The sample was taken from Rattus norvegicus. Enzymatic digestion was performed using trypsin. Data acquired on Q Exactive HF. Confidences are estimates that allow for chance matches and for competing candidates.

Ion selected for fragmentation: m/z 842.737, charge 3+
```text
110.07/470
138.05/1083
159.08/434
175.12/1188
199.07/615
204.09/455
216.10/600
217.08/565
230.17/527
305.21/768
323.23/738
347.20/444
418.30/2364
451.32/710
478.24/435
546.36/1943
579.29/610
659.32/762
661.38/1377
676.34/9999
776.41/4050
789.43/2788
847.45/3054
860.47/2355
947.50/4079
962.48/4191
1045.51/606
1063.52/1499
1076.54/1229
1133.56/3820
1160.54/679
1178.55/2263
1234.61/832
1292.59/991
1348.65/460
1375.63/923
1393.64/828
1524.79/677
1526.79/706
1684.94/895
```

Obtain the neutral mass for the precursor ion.
2525.189 Da. Working: subtract the proton mass 1.00728 from the m/z, then multiply by 3.

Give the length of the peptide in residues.
A total of 21 residues.

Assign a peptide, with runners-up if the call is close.
1) (+304.21)-LQDDADTDNTGESALPTMTAR	very strong, 99%

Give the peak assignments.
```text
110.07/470 unassigned
138.05/1083 unassigned
159.08/434 int(TG)
175.12/1188 y1
199.07/615 int(DT-H2O)
204.09/455 unassigned
216.10/600 int(NT)
217.08/565 int(DT)
230.17/527 unassigned
305.21/768 whole tag
323.23/738 unassigned
347.20/444 y3
418.30/2364 b1
451.32/710 unassigned
478.24/435 y4
546.36/1943 b2
579.29/610 y5
659.32/762 y6-NH3
661.38/1377 b3
676.34/9999 y6
776.41/4050 b4
789.43/2788 y7
847.45/3054 b5
860.47/2355 y8
947.50/4079 y9
962.48/4191 b6
1045.51/606 b7-H2O
1063.52/1499 b7
1076.54/1229 y10
1133.56/3820 y11
1160.54/679 b8-H2O
1178.55/2263 b8
1234.61/832 y12
1292.59/991 b9
1348.65/460 y13
1375.63/923 b10-H2O
1393.64/828 b10
1524.79/677 unassigned
1526.79/706 unassigned
1684.94/895 unassigned
```

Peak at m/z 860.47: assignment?
m/z 860.47 corresponds to y8, i.e. the last 8 residues (ALPTMTAR), charge 1+.

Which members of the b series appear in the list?
b1, b2, b3, b4, b5, b6, b7, b8, b9 and b10.

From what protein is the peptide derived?
A-type voltage-gated potassium channel KCND2 (Kcnd2, Q63881), residues 148 to 168.

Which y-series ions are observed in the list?
y1, y3, y4, y5, y6, y7, y8, y9, y10, y11, y12 and y13.